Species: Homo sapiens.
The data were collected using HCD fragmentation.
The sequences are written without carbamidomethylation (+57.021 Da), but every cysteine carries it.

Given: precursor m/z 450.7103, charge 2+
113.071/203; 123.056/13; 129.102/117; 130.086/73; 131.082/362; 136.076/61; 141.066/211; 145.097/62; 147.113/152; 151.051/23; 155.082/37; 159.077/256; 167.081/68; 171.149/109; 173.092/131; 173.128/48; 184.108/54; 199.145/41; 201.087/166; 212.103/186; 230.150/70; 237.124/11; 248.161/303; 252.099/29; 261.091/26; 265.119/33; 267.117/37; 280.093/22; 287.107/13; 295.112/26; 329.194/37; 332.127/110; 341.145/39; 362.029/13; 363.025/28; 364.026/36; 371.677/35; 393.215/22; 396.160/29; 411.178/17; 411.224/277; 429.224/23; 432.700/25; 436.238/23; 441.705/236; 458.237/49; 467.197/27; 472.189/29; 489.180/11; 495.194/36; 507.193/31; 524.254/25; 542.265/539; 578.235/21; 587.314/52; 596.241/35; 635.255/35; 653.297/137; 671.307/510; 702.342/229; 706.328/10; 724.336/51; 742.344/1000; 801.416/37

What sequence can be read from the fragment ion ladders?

The uncharged mass of the precursor at m/z 450.7103 (2+) is 899.406 Da.

The y ions, taken from the C-terminus, build up from water plus a proton (19.018):
y1 147.113: +128.095 = K
y2 248.161: +101.048 = T
y3 411.224: +163.063 = Y
y4 542.265: +131.041 = M
y5 671.307: +129.042 = E
y6 742.344: +71.037 = A
Taking the last y ion from MH+ leaves 158.07 = a mass that would fit A + S, or G + T

The steps fix (158.07 Da)AEMYTK, where a mass stands for residues that they leave open.

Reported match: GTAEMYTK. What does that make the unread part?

158.07 Da is GT, whose residues add up to 158.069.
Calculated mass 899.406 Da; observed 899.406 Da.

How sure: 99%
Peak annotations: y1-H2O+ 129.102, y1-NH3+ 130.086, a2+ 131.082, immonium Y 136.076, b2-H2O+ 141.066, int. TA-CO 145.097, y1+ 147.113, int. TA-H2O 155.082, b2+ 159.077, int. TA 173.092, int. AE 201.087, b3-H2O+ 212.103, y2-H2O+ 230.150, int. YT-CO 237.124, y2+ 248.161, int. EM 261.091, int. YT 265.119, int. MY-CO 267.117, int. MY 295.112, int. AEM 332.127, b4-H2O+ 341.145, y6++ 371.677, y3-H2O+ 393.215, int. MYT 396.160, y3+ 411.224, p-H2O++ 441.705, b5-H2O+ 472.189, int. AEMY 495.194, y4-H2O+ 524.254, y4+ 542.265, b6-H2O+ 635.255, y5-H2O+ 653.297, y5+ 671.307, y6-H2O+ 724.336, y6+ 742.344